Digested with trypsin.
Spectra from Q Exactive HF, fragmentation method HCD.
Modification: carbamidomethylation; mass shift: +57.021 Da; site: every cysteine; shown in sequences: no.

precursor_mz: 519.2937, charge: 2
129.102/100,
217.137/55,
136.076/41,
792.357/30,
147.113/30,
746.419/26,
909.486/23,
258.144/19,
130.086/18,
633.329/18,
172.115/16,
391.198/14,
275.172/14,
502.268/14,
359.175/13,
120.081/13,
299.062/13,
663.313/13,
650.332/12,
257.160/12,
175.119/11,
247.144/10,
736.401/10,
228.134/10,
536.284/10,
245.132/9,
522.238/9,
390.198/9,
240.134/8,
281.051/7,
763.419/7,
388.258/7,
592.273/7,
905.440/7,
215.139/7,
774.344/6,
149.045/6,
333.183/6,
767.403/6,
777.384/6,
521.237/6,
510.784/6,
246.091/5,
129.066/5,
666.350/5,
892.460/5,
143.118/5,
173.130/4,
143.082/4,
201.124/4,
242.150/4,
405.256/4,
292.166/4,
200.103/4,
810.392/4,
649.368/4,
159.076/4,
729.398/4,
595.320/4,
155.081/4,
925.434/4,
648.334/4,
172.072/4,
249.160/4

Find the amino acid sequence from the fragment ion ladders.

Precursor neutral mass is 1036.573 Da (m/z 519.2937, charge state 2+).

y fragments, read from the C-terminus, starting with one water and one proton (19.018):
y1 147.113: +128.095 = K
y2 275.172: +128.059 = Q
y3 388.258: +113.086 = L/I
y(n) 746.419: +358.161 = a gap, not read here
y(n) 909.486: +163.067 = Y
How far from the last y ion to MH+? 128.09 = K

b ions in order from the N-terminus, measured from a proton (1.007):
b2 292.166: +291.159 = a gap, perhaps K + Y
b(n) 650.332: +358.166 = a gap, not read here
b(n) 763.419: +113.087 = L/I
Difference between MH+ less water and the last b ion: 256.15 = a gap, perhaps K + Q

Combined: KY{358.166}LQK. These steps give only the mass of each gap. L = Leu or Ile.

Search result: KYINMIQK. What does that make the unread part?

- INM: calculated 358.167, observed 358.166
Total: 1036.574 Da calculated, 1036.573 Da from the precursor.

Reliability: 0.99
Annotation:
y1-18	129.10
y1-17	130.09
imm. Y	136.08
y1	147.11
y2-18	257.16
y2-17	258.14
y2	275.17
b2	292.17
INM internal	359.18
y3	388.26
YIN internal	391.20
b4-17	502.27
prec-17(2+)	510.78
YINM internal	522.24
b5	650.33
y6-17	729.40
y6	746.42
b6	763.42
y7-17	892.46
y7	909.49